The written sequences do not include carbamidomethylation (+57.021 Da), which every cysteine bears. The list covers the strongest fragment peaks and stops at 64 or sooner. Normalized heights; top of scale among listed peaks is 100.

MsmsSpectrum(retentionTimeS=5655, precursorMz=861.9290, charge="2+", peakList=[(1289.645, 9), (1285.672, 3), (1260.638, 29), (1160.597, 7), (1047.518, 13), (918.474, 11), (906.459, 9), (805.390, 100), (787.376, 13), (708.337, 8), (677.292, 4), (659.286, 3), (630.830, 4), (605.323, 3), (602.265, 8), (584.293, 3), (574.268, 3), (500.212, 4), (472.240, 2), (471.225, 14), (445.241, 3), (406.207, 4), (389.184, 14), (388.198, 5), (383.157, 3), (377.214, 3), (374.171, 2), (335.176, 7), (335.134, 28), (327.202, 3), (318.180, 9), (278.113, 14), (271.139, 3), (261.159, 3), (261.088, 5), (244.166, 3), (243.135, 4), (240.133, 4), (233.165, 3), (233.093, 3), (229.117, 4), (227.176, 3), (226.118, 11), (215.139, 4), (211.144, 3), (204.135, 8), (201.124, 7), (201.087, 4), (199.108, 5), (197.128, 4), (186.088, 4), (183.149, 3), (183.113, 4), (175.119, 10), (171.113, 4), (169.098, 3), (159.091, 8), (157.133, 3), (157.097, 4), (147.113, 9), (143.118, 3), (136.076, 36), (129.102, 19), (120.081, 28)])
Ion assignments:
- 120.081: F immonium
- 129.102: y1-H2O
- 136.076: Y immonium
- 147.113: y1
- 157.097: internal GV
- 183.149: internal LP-CO
- 201.124: internal VE-CO
- 204.135: y2
- 211.144: internal LP
- 215.139: internal EI-CO
- 229.117: internal VE
- 243.135: internal EI
- 261.088: b2-NH3
- 271.139: internal NGV
- 278.113: b2
- 335.134: b3
- 335.176: y3
- 374.171: internal PFE
- 471.225: internal PPFE
- 602.265: internal PPFEM
- 659.286: internal PPFEMG
- 708.337: y6
- 805.390: y7
- 1047.518: y9
- 1160.597: y10
- 1289.645: y11
Leading candidate: YNGVEIELPPFEMGK, 99%
Mods: none; Formula: C79H119N17O24S; Calculated monoisotopic mass: 1721.8335 Da; Bonds covered: 10 of 14; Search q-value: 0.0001; Species: Phaeocystis antarctica; Measured neutral mass: 1721.843 Da

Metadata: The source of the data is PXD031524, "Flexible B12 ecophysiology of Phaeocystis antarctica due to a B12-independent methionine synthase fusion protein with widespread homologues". This sample is of Phaeocystis antarctica origin. Tryptic digests of culture proteins; trap and C18 reverse-phase nano-LC (140 min gradient) on a Q Exactive Orbitrap, data-dependent top-10 MS2, label-free. Digestion of the proteins employed trypsin. Instrument used: Q Exactive.